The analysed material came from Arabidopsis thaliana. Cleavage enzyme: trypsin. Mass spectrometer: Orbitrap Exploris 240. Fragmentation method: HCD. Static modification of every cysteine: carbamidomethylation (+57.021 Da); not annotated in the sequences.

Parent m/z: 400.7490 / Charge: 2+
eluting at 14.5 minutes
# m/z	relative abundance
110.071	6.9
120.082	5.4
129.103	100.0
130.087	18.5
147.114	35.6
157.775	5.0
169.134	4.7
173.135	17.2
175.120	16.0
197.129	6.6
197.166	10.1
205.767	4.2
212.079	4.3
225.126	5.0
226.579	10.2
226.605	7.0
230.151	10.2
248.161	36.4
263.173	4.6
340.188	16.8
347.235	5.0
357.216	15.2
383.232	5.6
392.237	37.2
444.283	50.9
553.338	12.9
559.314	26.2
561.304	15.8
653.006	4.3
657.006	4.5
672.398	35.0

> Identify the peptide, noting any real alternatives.
* KLDPVTK	very high

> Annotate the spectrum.
129.103: y1-H2O, 130.087: y1-NH3, 147.114: y1, 169.134: int(PV-CO), 197.129: int(PV), 230.151: y2-H2O, 248.161: y2, 340.188: b3-NH3, 347.235: y3, 357.216: b3, 392.237: p-NH3²⁺, 444.283: y4, 553.338: b5, 559.314: y5, 672.398: y6

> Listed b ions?
b3 and b5.

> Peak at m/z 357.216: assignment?
m/z 357.216, ion b3, the first 3 residues (KLD), charge 1+.

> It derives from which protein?
Protein SUPPRESSOR OF QUENCHING 1, chloroplastic (SOQ1, Q8VZ10), residues 828 to 834 (not unique: other genes encoding it, 12).

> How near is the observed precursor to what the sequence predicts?
Calc. m/z 400.7475, error +3.9 ppm.